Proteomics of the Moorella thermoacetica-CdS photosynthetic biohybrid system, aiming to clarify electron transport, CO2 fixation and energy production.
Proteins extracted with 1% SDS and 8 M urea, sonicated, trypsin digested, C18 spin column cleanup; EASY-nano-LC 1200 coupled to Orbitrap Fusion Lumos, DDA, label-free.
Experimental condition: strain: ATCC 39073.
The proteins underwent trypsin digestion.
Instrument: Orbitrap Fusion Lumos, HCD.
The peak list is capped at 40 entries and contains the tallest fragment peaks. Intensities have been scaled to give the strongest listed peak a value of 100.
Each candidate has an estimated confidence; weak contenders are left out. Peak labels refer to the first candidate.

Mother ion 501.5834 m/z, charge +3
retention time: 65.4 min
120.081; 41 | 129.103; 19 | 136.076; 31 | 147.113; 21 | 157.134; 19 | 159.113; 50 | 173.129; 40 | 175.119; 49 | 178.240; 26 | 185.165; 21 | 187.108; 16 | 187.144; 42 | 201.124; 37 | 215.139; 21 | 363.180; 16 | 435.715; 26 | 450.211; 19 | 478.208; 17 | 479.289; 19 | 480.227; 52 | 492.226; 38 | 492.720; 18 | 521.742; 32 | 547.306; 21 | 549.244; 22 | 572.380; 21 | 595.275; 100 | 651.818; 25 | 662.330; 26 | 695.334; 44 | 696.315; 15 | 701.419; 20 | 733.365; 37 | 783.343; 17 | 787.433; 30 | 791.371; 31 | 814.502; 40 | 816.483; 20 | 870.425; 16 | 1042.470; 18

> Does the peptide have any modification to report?
No, none.

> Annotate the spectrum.
y1+ (175.12); y5+ (547.31); y6+ (662.33); y7+ (733.37); y8+ (870.43); y8++ (435.72); y10+ (1042.47); y10++ (521.74); y11++ (595.28); y12++ (651.82); y13++ (695.33); b2+ (201.12); a2+ (173.13); immonium F (120.08)

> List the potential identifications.
LSIFGDHADVMAAR
Confidence: 99%
Not ruled out: none

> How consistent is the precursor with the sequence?
theoretical_mz=501.5855; error=-4.2 ppm.

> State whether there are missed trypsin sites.
No site was missed.